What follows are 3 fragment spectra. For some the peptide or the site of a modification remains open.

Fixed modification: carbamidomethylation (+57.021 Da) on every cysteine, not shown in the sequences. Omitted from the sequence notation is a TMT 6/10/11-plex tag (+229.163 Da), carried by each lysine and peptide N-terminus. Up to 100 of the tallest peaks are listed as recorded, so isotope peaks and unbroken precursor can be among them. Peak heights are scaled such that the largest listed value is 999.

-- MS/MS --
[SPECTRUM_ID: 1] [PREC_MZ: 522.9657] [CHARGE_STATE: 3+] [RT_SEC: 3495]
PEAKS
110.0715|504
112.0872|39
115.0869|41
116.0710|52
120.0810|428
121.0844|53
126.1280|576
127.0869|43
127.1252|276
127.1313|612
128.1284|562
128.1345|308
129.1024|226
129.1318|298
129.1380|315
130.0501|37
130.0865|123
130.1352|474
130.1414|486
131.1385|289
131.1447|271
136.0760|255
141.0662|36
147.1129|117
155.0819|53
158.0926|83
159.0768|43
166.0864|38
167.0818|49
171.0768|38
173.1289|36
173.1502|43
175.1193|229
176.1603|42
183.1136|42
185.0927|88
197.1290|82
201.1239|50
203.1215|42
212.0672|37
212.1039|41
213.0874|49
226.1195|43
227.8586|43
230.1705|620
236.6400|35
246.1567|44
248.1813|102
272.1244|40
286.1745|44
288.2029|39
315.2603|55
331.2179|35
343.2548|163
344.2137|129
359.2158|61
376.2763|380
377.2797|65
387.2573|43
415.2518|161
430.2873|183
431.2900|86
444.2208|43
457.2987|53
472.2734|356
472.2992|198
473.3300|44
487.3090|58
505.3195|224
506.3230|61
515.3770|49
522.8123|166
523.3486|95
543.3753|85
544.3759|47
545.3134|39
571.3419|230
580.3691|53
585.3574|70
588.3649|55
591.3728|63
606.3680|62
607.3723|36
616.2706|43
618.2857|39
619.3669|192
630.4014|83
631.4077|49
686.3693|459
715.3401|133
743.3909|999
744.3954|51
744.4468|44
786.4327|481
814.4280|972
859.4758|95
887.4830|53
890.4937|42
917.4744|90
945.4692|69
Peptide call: LSLSGGDTTEK selected as M+1
P(correct): 90%
Elemental formula: C61[13C]8H118N14[15N]2O24
From protein: Cytokine-like nuclear factor N-PAC (Ndf, Q8T079)
Organism: Drosophila melanogaster
Identified fragments:
reporter ion	126.1280
reporter ion	127.1252
reporter ion	127.1313
reporter ion	128.1284
reporter ion	128.1345
reporter ion	129.1318
reporter ion	129.1380
reporter ion	130.1352
reporter ion	130.1414
reporter ion	131.1385
reporter ion	131.1447
cleaved tag	230.1705
a1+	315.2603
b1+	343.2548
y1+	376.2763
y1+ M+1	377.2797
b2+	430.2873
b2+ M+1	431.2900
y2-H2O+	487.3090
y2+	505.3195
y2+ M+1	506.3230
a3+	515.3770
b3+	543.3753
b3+ M+1	544.3759
y3+	606.3680
y3+ M+1	607.3723
b4+	630.4014
b4+ M+1	631.4077
b6+	744.4468
b7+	859.4758

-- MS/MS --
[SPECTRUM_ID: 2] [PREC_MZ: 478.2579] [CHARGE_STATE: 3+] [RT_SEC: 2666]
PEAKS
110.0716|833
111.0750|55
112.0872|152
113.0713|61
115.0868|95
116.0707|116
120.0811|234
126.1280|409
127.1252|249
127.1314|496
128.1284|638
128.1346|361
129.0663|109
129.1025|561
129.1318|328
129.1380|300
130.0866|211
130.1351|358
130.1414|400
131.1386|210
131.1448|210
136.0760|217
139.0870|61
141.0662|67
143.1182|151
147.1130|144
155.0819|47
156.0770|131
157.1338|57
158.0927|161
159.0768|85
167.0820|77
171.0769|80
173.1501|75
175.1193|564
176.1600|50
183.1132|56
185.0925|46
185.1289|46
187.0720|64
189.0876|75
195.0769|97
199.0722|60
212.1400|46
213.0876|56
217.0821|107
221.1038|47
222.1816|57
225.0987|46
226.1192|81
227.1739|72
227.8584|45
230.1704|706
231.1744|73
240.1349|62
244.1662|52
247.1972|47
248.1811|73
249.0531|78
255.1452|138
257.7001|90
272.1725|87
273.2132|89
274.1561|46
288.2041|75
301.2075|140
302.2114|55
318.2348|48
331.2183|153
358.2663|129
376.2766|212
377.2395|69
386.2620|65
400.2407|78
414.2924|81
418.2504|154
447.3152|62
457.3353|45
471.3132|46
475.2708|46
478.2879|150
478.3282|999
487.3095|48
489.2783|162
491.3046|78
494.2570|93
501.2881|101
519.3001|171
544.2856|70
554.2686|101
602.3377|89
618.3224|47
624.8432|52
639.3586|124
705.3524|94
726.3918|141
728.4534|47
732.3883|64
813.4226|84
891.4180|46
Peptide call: TSTTSSLT[Dehydrated]GNPR
P(correct): 40%
Close rivals: TSTTSS[Dehydrated]LTGNPR - 35%
The doubt is over which residue is modified.
Identified fragments for the first candidate:
R-NH3 immonium	112.0872
reporter ion	126.1280
reporter ion	127.1252
reporter ion	127.1314
reporter ion	128.1284
reporter ion	128.1346
reporter ion	129.1318
reporter ion	129.1380
reporter ion	130.1351
reporter ion	130.1414
reporter ion	131.1386
reporter ion	131.1448
y1-NH3+	158.0927
y1+	175.1193
cleaved tag	230.1704
cleaved tag M+1	231.1744
y2-NH3+	255.1452
y2+	272.1725
b1+	331.2183
b2-H2O+	400.2407
b2+	418.2504
a3+	491.3046
b3-H2O+	501.2881
b3+	519.3001
b4-H2O+	602.3377
y6+	639.3586
y7+	726.3918
y8+	813.4226

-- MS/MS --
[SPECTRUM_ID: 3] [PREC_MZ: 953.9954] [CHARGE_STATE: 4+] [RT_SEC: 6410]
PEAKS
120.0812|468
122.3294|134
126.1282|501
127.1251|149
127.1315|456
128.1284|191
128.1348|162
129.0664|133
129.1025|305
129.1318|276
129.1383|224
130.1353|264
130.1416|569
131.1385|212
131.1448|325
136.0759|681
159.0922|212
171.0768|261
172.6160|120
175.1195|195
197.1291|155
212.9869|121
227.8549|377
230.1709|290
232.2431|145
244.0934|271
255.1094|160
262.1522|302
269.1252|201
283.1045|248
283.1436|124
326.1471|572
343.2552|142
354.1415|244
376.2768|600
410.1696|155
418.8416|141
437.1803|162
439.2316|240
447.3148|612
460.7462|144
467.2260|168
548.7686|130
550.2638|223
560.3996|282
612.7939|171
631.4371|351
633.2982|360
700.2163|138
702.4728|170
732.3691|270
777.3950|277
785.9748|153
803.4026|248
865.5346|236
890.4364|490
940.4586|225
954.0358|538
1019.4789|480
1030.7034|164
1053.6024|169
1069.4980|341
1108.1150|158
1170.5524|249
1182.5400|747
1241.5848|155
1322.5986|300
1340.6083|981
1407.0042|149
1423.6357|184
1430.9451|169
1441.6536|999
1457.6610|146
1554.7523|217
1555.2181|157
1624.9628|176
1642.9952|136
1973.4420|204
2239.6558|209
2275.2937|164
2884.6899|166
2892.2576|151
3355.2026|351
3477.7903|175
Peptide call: TNASSSYETATDTSLSGTLLNVDELFYAAIAK selected as M+1
P(correct): 90%
Elemental formula: C162[13C]8H269N37[15N]2O59
Identified fragments:
F immonium	120.0812
reporter ion	126.1282
reporter ion	127.1251
reporter ion	127.1315
reporter ion	128.1284
reporter ion	128.1348
reporter ion	129.1318
reporter ion	129.1383
reporter ion	130.1353
reporter ion	130.1416
reporter ion	131.1385
reporter ion	131.1448
Y immonium	136.0759
cleaved tag	230.1709
y1+	376.2768
y2+	447.3148
y3+	560.3996
y4+	631.4371
y5+	702.4728
b6+	777.3950
y6+	865.5346
b7+	940.4586
b8+	1069.4980
b9+	1170.5524
b10+	1241.5848
b12+	1457.6610

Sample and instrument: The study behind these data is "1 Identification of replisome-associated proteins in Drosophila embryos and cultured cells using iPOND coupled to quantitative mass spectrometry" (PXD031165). Organism: Drosophila melanogaster. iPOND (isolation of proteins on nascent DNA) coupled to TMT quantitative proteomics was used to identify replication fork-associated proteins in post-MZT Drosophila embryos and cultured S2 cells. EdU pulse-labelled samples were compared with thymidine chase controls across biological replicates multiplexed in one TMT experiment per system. Sample conditions: extract: iPOND streptavidin pull-down of EdU-labelled nascent chromatin; multiplexed conditions: EdU pulse and thymidine chase replicates. The protease here was trypsin. Fragmentation method: HCD.